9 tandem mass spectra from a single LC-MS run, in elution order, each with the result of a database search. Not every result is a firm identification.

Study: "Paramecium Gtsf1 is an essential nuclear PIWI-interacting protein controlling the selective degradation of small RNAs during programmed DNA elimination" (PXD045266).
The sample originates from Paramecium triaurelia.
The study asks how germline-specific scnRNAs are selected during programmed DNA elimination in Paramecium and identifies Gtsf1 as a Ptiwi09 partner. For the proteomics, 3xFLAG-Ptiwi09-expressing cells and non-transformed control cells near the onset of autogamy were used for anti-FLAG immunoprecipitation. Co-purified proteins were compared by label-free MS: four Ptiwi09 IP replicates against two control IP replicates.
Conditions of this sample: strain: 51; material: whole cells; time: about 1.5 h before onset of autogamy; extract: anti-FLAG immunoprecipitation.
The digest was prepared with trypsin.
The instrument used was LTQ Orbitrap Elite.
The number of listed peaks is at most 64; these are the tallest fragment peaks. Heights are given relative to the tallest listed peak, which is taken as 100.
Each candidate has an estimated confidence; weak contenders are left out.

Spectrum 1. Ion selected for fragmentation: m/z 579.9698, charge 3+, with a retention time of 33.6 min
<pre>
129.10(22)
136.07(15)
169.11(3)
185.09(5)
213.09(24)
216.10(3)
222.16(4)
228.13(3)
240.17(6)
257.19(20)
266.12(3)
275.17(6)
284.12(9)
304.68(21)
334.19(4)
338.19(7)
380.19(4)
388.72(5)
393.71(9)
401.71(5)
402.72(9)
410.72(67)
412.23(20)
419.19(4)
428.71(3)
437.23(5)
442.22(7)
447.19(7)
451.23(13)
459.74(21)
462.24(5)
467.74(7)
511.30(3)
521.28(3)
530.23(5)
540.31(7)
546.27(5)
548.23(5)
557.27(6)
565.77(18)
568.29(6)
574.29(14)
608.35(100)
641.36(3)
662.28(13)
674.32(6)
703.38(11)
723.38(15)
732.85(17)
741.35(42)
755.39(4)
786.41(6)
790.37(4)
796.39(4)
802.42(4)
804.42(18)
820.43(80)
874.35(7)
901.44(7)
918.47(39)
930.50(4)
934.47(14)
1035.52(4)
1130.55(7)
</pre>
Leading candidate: KKP[Oxidation]ADFTNPDPVHQK (about even)
Annotation:
- 129.10: b2++
- 185.09: int P[Oxidation]A
- 213.09: int PD
- 216.10: int TN
- 240.17: b2-NH3
- 266.12: int HQ
- 275.17: y2
- 304.68: y5++
- 334.19: int PVH
- 393.71: b7-H2O++
- 401.71: y7-H2O++
- 402.72: b7++
- 410.72: y7++
- 412.23: y3
- 447.19: int P[Oxidation]ADF
- 451.23: b8-NH3++
- 459.74: b8++
- 462.24: int PVHQ
- 467.74: y8++
- 511.30: y4
- 546.27: int PDPVH
- 548.23: int P[Oxidation]ADFT
- 557.27: b10-NH3++
- 565.77: b10++
- 574.29: p-NH3+++
- 608.35: y5
- 662.28: int P[Oxidation]ADFTN
- 674.32: int PDPVHQ
- 703.38: b6
- 723.38: y6
- 732.85: y13-NH3++
- 741.35: y13++
- 786.41: b7-H2O
- 796.39: b14++
- 802.42: y7-H2O
- 804.42: b7
- 820.43: y7
- 901.44: b8-NH3
- 918.47: b8
- 934.47: y8
- 1035.52: y9
- 1130.55: b10

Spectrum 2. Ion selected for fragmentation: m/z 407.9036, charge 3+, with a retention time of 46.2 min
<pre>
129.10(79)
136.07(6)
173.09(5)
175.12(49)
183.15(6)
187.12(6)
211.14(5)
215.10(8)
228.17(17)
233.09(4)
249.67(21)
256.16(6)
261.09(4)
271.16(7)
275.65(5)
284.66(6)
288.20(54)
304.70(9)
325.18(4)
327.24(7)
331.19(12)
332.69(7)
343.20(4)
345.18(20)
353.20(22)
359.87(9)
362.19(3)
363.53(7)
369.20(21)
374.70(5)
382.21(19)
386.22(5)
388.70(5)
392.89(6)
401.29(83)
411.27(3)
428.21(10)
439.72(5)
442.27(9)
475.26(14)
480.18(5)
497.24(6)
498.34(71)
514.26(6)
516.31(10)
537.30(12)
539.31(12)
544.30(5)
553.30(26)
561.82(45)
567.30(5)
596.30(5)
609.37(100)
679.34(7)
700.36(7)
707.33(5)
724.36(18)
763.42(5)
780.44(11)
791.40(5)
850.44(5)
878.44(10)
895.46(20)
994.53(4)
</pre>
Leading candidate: VKVDGN[Ammonia-loss]QPLIR (about even) or VKVDGNQ[Ammonia-loss]PLIR (less likely)
These differ only in where the modification sits.
Annotation (top candidate):
- 175.12: y1
- 211.14: b2-NH3
- 215.10: int VD
- 228.17: b2
- 249.67: y4++
- 288.20: y2
- 327.24: b3
- 343.20: int KVD
- 382.21: y7-NH3++
- 401.29: y3
- 439.72: y8-NH3++
- 442.27: b4
- 498.34: y4
- 553.30: y10-NH3++
- 561.82: y10++
- 596.30: b6
- 609.37: y5-NH3
- 707.33: b7-NH3
- 724.36: b7
- 763.42: y7-NH3
- 780.44: y7
- 878.44: y8-NH3
- 895.46: y8
- 994.53: y9

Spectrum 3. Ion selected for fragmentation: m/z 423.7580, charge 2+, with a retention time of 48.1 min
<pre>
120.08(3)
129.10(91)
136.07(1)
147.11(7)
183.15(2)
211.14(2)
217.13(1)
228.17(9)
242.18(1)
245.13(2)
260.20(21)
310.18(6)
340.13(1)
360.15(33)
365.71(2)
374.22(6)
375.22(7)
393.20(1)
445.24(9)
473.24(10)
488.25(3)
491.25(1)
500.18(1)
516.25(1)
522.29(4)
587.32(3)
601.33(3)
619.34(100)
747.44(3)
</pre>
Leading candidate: VKPFDIK (almost certain)
Elemental formula: C41H67N9O10; Theoretical neutral mass: 845.5011 Da; Share of listed intensity explained: 93%
Annotation:
- 120.08: imm(F)
- 129.10: y1-H2O
- 147.11: y1
- 217.13: int PF-CO
- 228.17: b2
- 245.13: int PF
- 260.20: y2
- 310.18: y5++
- 360.15: int PFD
- 365.71: y6-NH3++
- 374.22: y6++
- 375.22: y3
- 473.24: int PFDI
- 488.25: int KPFD
- 522.29: y4
- 587.32: b5
- 601.33: y5-H2O
- 619.34: y5
- 747.44: y6

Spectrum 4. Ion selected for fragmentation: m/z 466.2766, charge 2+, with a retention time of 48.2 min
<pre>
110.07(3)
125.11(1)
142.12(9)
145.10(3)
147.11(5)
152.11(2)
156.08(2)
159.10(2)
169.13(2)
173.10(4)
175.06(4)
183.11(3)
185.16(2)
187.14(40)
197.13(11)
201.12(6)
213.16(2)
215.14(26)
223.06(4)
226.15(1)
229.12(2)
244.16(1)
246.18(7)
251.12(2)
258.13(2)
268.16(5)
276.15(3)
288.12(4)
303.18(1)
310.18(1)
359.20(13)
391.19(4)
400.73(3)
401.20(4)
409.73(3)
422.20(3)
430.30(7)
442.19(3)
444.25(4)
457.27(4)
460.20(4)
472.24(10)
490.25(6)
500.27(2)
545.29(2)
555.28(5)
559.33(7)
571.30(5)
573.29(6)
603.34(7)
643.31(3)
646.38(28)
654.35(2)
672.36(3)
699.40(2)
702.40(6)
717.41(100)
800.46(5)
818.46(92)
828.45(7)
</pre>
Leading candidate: ITASEALVK (almost certain)
Elemental formula: C41H74N10O14; Theoretical neutral mass: 930.5386 Da; Share of listed intensity explained: 70%
Annotation:
- 147.11: y1
- 185.16: int LV-CO
- 187.14: a2
- 197.13: b2-H2O
- 213.16: int LV
- 215.14: b2
- 246.18: y2
- 268.16: b3-H2O
- 288.12: int ASE
- 400.73: y8-H2O++
- 409.73: y8++
- 430.30: y4
- 457.27: p-H2O++
- 545.29: a6
- 555.28: b6-H2O
- 573.29: b6
- 646.38: y6
- 699.40: y7-H2O
- 717.41: y7
- 800.46: y8-H2O
- 818.46: y8

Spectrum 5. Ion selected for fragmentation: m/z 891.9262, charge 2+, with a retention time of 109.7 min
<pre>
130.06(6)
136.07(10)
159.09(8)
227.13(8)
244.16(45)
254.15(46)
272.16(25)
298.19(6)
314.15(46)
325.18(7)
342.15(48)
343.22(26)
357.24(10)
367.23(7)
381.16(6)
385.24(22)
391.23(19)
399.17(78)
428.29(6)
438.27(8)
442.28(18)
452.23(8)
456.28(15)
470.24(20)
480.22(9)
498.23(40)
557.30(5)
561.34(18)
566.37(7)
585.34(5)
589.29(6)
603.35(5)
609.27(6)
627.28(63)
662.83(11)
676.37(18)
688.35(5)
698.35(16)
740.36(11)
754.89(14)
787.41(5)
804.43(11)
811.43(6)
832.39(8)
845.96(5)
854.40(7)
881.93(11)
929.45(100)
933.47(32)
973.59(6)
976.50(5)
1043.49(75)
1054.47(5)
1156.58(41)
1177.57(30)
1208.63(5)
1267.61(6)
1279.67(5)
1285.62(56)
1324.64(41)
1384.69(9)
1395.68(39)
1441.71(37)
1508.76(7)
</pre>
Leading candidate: [Delta:H(2)C(2)]-EWGVEINPGSMDVPAR (highly likely)
Theoretical neutral mass: 1781.8407 Da; Share of listed intensity explained: 50%
Annotation:
- 314.15: a2
- 381.16: b3-H2O
- 399.17: b3
- 442.28: y4
- 470.24: a4
- 480.22: b4-H2O
- 498.23: b4
- 557.30: y5
- 609.27: b5-H2O
- 627.28: b5
- 688.35: y6
- 740.36: b6
- 832.39: y8
- 854.40: b7
- 929.45: y9
- 1043.49: y10
- 1156.58: y11
- 1267.61: y12-H2O
- 1285.62: y12
- 1384.69: y13
- 1441.71: y14

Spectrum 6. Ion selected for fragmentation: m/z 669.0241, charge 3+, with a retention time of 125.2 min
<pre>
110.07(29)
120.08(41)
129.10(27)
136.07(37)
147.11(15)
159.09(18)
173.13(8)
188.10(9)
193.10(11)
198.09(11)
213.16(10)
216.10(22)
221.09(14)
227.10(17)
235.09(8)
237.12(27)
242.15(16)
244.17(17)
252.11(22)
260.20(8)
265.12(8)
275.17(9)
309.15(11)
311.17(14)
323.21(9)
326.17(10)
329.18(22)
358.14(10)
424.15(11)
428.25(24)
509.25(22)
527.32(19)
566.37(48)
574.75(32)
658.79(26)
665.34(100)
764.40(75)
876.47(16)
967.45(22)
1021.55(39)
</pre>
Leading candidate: NTIVVPEMVGSIVGVYNGR picked at isotope +1 (highly likely)
Elemental formula: C88H146N24O27S; Theoretical neutral mass: 2003.0510 Da; Share of listed intensity explained: 49%
Annotation:
- 136.07: imm(Y)
- 188.10: a2
- 198.09: b2-H2O
- 213.16: int IV
- 216.10: b2
- 227.10: int PE
- 311.17: b3-H2O
- 326.17: int VPE
- 329.18: b3
- 358.14: int PEM
- 428.25: b4
- 509.25: y4
- 527.32: b5
- 665.34: y6
- 764.40: y7
- 1021.55: y10

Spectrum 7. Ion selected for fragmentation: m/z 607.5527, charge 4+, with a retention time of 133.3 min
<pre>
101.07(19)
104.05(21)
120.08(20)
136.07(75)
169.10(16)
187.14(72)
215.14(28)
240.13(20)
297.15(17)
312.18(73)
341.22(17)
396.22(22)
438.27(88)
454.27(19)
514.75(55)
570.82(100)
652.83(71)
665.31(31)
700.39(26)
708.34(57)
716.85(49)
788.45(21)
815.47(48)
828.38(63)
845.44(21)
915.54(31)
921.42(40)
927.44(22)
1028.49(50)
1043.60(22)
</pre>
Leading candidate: TLGSIIDYMQYLTVYTHDHR picked at isotope +1 (almost certain)
Elemental formula: C109H164N28O33S; Theoretical neutral mass: 2425.1736 Da; Share of listed intensity explained: 65%; Protein: Cytochrome c domain-containing protein (PSON_ATCC_30995.1.T1580060, A0A8S1RCE7); Residues: 134-153
Annotation:
- 101.07: imm(Q)
- 104.05: imm(M)
- 136.07: imm(Y)
- 187.14: a2
- 215.14: b2
- 312.18: y2
- 454.27: b5-H2O
- 514.75: y8++
- 652.83: y10++
- 665.31: y5
- 700.39: b7
- 708.34: y11-NH3++
- 716.85: y11++
- 828.38: y6
- 845.44: b8-H2O
- 921.42: y14++
- 927.44: y7
- 1028.49: y8

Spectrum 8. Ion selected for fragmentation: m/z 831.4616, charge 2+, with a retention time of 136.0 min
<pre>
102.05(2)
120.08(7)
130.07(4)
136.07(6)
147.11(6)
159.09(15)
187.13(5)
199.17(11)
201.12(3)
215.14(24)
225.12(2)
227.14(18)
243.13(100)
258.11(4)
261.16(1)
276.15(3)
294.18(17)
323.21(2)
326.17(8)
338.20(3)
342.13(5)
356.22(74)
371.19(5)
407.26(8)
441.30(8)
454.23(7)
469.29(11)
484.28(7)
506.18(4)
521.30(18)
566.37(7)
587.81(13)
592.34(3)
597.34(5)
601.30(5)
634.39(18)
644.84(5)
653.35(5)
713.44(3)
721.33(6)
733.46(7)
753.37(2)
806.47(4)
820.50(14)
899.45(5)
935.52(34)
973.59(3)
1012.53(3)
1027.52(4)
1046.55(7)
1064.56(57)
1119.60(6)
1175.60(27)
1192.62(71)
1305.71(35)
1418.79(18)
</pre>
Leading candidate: IELLQEDSVLNIFK picked at isotope +1 (almost certain)
Elemental formula: C76H125N17O24; Theoretical neutral mass: 1659.9083 Da; Share of listed intensity explained: 80%
Annotation:
- 120.08: imm(F)
- 147.11: y1
- 215.14: a2
- 225.12: b2-H2O
- 243.13: b2
- 258.11: int QE
- 261.16: int IF
- 294.18: y2
- 338.20: b3-H2O
- 356.22: b3
- 371.19: int LQE
- 407.26: y3
- 469.29: b4
- 484.28: int ELLQ
- 521.30: y4
- 587.81: y10-H2O++
- 634.39: y5
- 644.84: y11-NH3++
- 653.35: y11++
- 733.46: y6
- 820.50: y7
- 935.52: y8
- 1027.52: b9
- 1046.55: y9-H2O
- 1064.56: y9
- 1175.60: y10-NH3
- 1192.62: y10
- 1305.71: y11
- 1418.79: y12

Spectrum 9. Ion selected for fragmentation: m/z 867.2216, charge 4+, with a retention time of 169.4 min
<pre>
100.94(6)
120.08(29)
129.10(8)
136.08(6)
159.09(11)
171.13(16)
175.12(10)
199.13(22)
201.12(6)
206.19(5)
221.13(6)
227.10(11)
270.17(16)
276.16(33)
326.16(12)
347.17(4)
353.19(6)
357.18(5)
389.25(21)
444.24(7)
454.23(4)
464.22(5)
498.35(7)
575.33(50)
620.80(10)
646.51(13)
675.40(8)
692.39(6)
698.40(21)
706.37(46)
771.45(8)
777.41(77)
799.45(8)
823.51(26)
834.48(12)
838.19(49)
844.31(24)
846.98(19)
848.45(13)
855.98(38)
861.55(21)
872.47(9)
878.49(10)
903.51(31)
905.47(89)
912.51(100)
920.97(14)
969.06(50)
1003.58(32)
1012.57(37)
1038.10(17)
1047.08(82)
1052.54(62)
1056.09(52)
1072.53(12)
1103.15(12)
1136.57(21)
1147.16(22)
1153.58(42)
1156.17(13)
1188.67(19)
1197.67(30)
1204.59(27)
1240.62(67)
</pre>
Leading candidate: VVAPPERKFSVWIGGSILSSLSTFQAMWITR picked at isotope +2 (almost certain)
Elemental formula: C161H251N41O42S; Theoretical neutral mass: 3462.8486 Da; Share of listed intensity explained: 66%
Annotation:
- 120.08: imm(F)
- 159.09: imm(W)
- 175.12: y1
- 201.12: int SI
- 227.10: int PE
- 347.17: int FQA
- 389.25: y3
- 444.24: y7-H2O++
- 464.22: int STFQ
- 575.33: y4
- 706.37: y5
- 777.41: y6
- 855.98: b16++
- 903.51: b17-H2O++
- 905.47: y7
- 912.51: b17++
- 920.97: y16++
- 969.06: b18++
- 1003.58: b19-H2O++
- 1012.57: b19++
- 1047.08: b20-H2O++
- 1052.54: y8
- 1056.09: b20++
- 1136.57: y9-NH3
- 1153.58: y9
- 1197.67: b23-H2O++
- 1240.62: y10